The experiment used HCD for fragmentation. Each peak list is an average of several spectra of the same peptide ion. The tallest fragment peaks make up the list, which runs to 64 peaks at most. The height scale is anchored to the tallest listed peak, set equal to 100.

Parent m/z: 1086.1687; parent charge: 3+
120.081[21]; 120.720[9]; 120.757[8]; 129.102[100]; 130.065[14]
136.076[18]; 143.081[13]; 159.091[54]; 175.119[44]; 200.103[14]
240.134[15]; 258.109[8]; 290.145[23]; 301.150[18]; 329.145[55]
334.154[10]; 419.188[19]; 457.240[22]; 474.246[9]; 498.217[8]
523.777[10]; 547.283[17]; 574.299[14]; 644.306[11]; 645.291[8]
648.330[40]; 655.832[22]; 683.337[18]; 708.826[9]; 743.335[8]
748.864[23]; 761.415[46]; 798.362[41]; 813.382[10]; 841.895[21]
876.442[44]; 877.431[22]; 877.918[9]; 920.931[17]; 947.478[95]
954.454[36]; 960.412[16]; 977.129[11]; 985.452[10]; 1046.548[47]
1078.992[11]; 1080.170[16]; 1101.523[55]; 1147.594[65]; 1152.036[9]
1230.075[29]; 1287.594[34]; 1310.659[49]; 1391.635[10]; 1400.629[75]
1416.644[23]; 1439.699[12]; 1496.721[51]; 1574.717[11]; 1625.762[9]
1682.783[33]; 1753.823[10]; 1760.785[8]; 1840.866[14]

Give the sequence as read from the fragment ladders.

The precursor is at m/z 1086.1687, its charge is 3+, and its neutral mass is 3255.484 Da.

The y ions, taken from the C-terminus, build up from water plus a proton (19.018):
y1 175.119: +156.101 = R
y2 290.145: +115.026 = D
y3 419.188: +129.043 = E
y4 547.283: +128.095 = K
y5 648.330: +101.047 = T
y6 761.415: +113.085 = L/I
y7 876.442: +115.027 = D
y8 947.478: +71.036 = A
y9 1046.548: +99.070 = V
y10 1147.594: +101.046 = T
y11 1310.659: +163.065 = Y
y12 1439.699: +129.040 = E
y13 1496.721: +57.022 = G
y14 1625.762: +129.041 = E
y15 1682.783: +57.021 = G
y16 1753.823: +71.040 = A
y17 1840.866: +87.043 = S
The last y ion falls 1415.63 short of MH+, which corresponds to a stretch that the mass alone does not identify

The b series goes from the N-terminus, and its starting value is a proton (1.007):
b2 143.081: +142.074 = a mass that would fit A + A
b3 200.103: +57.022 = G
b4 329.145: +129.042 = E
b5 457.240: +128.095 = K
b7 683.337: +226.097 = maybe E + P; order not shown
b8 798.362: +115.025 = a mass that would fit D
b ion 954.454: +156.092 = maybe R, or G + V; order not shown
b ion 1101.523: +147.069 = F
b ion 1287.594: +186.071 = W
b ion 1416.644: +129.050 = E
b ion 1574.717: +158.073 = maybe A + S, or G + T; order not shown
b ion 1760.785: +186.068 = maybe W, or A + D, or E + G; order not shown

Partial sequence: <142.074>GEK<226.097><115.025><156.092>FWESAGEGEYTVADLTKEDR. Leu and Ile weigh the same, so both are written L.

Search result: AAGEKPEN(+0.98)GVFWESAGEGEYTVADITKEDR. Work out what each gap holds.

AA weighs 142.074, for the gap of 142.074.
PE weighs 226.095, for the gap of 226.097.
N(+0.98) weighs 115.027, for the gap of 115.025.
GV weighs 156.090, for the gap of 156.092.
Its calculated mass is 3255.484 Da, and the precursor gives 3255.484.

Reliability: 0.99
Peak identities: 947.478: y8, 1400.629: y25²⁺, 1147.594: y10, 329.145: b4, 1101.523: b11, 159.091: imm. W, 1496.721: y13, 1310.659: y11, 1046.548: y9, 761.415: y6, 876.442: y7, 175.119: y1, 798.362: b8, 648.330: y5, 954.454: b10, 1287.594: b12, 1682.783: y15, 1230.075: y22²⁺, 748.864: y13²⁺, 290.145: y2, 1416.644: b13, 655.832: y11²⁺, 877.431: y7 13C, 457.240: b5, 120.081: imm. F, 841.895: y15²⁺, 419.188: y3, 301.150: a4, 136.076: imm. Y, 683.337: b7, 920.931: y17²⁺, 547.283: y4, 1080.170: p-H2O³⁺, 200.103: b3, 1840.866: y17, 574.299: y10²⁺, 143.081: b2, 1439.699: y12, 644.306: b12²⁺, 1574.717: b15, 1391.635: y25-H2O²⁺, 1753.823: y16, 334.154: internal FW, 985.452: y18²⁺, 523.777: y9²⁺, 813.382: y14²⁺, 1152.036: y20²⁺, 1625.762: y14, 474.246: y8²⁺, 708.826: b13²⁺, 258.109: internal AGE, 645.291: internal PEN(+0.98)GVF, 498.217: internal PEN(+0.98)GV, 743.335: b14-H2O²⁺, 1760.785: b17